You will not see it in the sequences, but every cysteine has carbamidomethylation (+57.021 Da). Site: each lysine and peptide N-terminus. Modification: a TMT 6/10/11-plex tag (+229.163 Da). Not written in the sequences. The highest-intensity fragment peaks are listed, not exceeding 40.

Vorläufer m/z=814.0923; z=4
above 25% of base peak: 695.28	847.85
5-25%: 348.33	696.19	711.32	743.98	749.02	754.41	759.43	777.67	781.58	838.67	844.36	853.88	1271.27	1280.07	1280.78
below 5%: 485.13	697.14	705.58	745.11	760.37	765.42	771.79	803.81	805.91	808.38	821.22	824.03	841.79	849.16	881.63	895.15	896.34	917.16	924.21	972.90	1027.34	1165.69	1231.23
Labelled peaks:
y3+ 485.13
y5+ 695.28
y5++ 348.33
y6+ 808.38
b11++ 759.43
b12++ 824.03
b13++ 881.63
b14++ 917.16
b20++ 1280.07
b20+++ 853.88
b18-H3PO4+++ 754.41
b20-H3PO4++ 1231.23
b20-H3PO4+++ 821.22
b20-H2O+++ 847.85
y5+ isotope 696.19
Peptide candidates: {"SCFHSHM(+15.99)NTAVEDAS(+79.97)DDESIPIM(+15.99)YR": "75%", "SCFHSHM(+15.99)NTAVEDASDDES(+79.97)IPIM(+15.99)YR": "25%"}
Source protein: ZZ-type zinc finger-containing protein 3 (ZZZ3, Q8IYH5); Protein positions: 763-787; Organism: Homo sapiens; Neutral mass: 3252.340 Da

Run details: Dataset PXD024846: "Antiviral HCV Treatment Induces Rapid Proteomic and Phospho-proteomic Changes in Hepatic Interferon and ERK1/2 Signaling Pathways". Source organism: Homo sapiens. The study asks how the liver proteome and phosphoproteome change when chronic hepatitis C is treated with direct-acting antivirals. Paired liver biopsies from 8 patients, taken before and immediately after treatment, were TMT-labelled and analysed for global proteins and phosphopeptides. Sample details: material: liver biopsy; clinical group: chronic hepatitis C virus infection; treatment: before and after direct-acting antiviral therapy mixed in TMT plex. MS instrument: Orbitrap Fusion. Low-resolution MS/MS; allow 0.5 m/z on fragment masses.